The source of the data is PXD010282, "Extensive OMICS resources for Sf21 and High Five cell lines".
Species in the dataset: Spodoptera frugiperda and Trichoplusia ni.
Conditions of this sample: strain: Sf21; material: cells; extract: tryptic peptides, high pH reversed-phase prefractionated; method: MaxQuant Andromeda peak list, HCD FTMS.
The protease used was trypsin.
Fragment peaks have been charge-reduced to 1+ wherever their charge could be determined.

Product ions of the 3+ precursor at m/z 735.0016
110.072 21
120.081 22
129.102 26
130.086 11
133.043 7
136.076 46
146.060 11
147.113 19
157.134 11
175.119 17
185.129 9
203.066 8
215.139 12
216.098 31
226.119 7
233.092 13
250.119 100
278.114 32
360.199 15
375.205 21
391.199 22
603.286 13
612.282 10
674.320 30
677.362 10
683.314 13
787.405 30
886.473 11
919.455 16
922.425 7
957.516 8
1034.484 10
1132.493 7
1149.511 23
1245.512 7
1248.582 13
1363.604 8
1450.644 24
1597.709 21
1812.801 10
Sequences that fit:
- NYISQFSDVDDNQSNSNKK [very strong, 99%]
Mods: none | Precursor mass error: +0.2 ppm | Bonds covered: 11 of 18 | Neutral mass: 2201.983 Da | Stretches of unproven order: N1-Y2, S4-Q5, N12-Q13, S14-K18
Peak annotations: 120.081 (imm(F)); 129.102 (y1-H2O); 130.086 (y1-NH3); 136.076 (imm(Y)); 147.113 (y1); 203.066 (internal SD); 216.098 (internal SQ); 250.119 (a2); 278.114 (b2); 391.199 (b3); 677.362 (y6); 787.405 (y7-H2O); 919.455 (y8); 1034.484 (y9); 1132.493 (y10-NH3); 1149.511 (y10); 1248.582 (y11); 1363.604 (y12); 1450.644 (y13); 1597.709 (y14); 1812.801 (y16)